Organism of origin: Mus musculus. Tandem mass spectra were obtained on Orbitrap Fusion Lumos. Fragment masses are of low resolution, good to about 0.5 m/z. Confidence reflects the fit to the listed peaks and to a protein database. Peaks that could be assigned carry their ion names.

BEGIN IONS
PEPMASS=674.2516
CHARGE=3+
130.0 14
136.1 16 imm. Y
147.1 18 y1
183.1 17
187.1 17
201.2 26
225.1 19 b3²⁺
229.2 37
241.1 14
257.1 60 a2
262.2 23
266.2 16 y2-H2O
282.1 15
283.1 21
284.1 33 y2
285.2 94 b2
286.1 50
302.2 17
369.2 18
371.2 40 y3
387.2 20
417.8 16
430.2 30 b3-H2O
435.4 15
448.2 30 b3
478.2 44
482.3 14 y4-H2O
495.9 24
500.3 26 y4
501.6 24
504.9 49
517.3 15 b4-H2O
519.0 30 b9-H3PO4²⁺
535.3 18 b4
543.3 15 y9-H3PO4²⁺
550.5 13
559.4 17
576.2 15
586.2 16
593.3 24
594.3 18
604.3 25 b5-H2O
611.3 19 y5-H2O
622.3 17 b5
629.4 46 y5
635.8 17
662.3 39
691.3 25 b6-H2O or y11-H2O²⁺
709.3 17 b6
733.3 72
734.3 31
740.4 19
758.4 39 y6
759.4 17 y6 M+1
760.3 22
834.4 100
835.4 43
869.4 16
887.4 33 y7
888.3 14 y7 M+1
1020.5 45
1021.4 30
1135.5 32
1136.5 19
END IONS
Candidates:
1) HFYSSSES(+79.97)EEEEESHK: fairly high
Calculated mass: 2019.7371 Da; Intensity explained: 41%; Backbone bonds with an ion: 12 of 15; Organism: Mus musculus; Observed mass: 2019.733 Da